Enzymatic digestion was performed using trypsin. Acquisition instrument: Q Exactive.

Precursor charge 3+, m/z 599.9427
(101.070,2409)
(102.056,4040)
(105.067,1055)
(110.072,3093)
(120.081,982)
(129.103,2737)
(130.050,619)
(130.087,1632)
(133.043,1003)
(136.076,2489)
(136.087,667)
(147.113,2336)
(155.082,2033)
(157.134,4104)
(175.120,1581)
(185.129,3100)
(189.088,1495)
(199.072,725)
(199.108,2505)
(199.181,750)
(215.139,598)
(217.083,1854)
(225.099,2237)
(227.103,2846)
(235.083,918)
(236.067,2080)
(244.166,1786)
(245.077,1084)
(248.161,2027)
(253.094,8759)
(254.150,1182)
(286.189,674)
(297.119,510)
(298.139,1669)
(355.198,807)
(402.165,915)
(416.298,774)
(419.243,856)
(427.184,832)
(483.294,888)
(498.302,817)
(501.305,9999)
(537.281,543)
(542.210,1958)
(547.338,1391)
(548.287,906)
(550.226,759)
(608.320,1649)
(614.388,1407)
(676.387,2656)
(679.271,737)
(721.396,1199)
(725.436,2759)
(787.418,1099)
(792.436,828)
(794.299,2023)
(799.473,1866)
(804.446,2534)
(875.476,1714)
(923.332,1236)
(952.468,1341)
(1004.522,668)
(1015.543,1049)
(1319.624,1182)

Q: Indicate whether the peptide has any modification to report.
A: No, none.

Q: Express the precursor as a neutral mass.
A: It comes to 1796.806 Da, via (m/z − 1.00728) × 3.

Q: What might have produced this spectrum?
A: DHPEAEDEAQEMLRK (0.99)

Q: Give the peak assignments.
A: immonium Q (101.07), immonium E (102.06), immonium H (110.07), y1-H2O (129.10), y1-NH3 (130.09), y1 (147.11), a2 (225.10), b2-H2O (235.08), b2 (253.09), y2-NH3 (286.19), int(PEA) (298.14), y3 (416.30), int(PEAE) (427.18), int(PEAED) (542.21), y4 (547.34), b5 (550.23), y5 (676.39), b6 (679.27), y6-NH3 (787.42), b7 (794.30), y6 (804.45), y7 (875.48), b8 (923.33), y8 (1004.52), y11 (1319.62)
Looks chimeric with: LASEGQIPGVTK, charge 2, m/z 600.34; its peaks: b2 (185.13), y2 (248.16), y5 (501.31), y6 (614.39), y8 (799.47), y10 (1015.54)